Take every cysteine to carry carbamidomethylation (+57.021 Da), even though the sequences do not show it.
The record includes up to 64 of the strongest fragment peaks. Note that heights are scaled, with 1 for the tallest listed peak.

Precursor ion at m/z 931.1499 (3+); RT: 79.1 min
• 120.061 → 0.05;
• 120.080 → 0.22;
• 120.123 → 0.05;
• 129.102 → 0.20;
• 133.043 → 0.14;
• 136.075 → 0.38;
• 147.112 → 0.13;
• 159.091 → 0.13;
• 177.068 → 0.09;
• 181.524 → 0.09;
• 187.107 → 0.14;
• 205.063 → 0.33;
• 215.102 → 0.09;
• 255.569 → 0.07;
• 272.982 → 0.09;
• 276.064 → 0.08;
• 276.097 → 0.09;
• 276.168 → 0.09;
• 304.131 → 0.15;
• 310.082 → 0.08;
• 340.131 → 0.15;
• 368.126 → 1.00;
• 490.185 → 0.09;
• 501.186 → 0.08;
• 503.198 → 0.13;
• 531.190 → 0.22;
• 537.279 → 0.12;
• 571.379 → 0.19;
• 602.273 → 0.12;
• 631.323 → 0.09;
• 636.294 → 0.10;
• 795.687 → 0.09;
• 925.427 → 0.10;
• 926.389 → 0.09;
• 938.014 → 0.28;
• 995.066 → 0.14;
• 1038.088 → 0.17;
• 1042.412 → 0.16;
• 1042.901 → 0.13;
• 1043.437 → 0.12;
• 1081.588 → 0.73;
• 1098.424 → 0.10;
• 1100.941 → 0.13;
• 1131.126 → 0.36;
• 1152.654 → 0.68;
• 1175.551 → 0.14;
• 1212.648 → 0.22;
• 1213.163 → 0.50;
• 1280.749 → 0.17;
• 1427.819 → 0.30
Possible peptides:
1. M(ox)GYYVSSIGGAYVFKPLNQEPTILK (90%)
Modified residues: oxidation on M1
Elemental formula: C130H199N29O37S
Calculated monoisotopic mass: 2790.4302 Da
Bonds covered: 11 of 24
Neutral mass: 2790.428 Da
Residues the ladder does not order: M1-G2, S7-I8, G9-V13, P16-E20, P21-L24
Explained peaks:
m/z 120.080: F immonium
m/z 129.102: y1-H2O
m/z 136.075: Y immonium
m/z 147.112: y1
m/z 177.068: a2
m/z 187.107: int(VS)
m/z 205.063: b2
m/z 276.168: int(FK)
m/z 340.131: a3
m/z 368.126: b3
m/z 531.190: b4
m/z 571.379: y5
m/z 938.014: y17 2+
m/z 1038.088: y19 2+
m/z 1081.588: y20 2+
m/z 1131.126: y21 2+
m/z 1152.654: y10
m/z 1212.648: y22 2+
m/z 1280.749: y11
m/z 1427.819: y12

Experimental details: Sample organism: Lepeophtheirus salmonis. The sample: material: cement (egg string material); time: adult female; extract: SDS-PAGE gel band at 100 kDa. For digestion, trypsin was used. Recorded with HCD fragmentation (instrument: Orbitrap Eclipse).